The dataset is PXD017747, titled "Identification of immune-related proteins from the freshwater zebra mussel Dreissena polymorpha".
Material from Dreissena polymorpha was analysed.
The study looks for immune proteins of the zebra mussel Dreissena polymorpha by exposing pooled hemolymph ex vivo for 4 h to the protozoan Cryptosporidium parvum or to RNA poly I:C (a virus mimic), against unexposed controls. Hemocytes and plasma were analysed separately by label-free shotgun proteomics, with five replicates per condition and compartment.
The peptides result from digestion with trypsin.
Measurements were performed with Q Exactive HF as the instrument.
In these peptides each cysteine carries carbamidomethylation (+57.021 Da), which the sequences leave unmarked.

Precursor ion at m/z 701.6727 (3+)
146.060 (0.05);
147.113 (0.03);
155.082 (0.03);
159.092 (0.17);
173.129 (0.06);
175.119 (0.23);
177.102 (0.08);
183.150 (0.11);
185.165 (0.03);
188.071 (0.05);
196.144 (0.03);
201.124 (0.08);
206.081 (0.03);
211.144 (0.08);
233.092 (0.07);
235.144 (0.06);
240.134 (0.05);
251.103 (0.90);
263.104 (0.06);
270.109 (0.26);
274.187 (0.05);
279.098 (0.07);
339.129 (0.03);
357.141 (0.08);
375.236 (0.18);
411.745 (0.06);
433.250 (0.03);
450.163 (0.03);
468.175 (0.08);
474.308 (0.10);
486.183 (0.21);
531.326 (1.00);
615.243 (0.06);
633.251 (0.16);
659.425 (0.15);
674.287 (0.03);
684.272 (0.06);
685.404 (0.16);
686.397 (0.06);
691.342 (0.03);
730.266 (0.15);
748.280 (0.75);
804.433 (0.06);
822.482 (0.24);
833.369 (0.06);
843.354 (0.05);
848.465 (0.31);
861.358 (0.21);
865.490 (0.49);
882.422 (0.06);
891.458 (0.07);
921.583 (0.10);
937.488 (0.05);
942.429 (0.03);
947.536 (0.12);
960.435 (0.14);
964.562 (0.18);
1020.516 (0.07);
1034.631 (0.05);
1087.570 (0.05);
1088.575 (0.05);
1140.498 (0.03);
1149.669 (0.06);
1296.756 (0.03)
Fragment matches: no assignments
ID: unidentified
Measured neutral mass: 2101.996 Da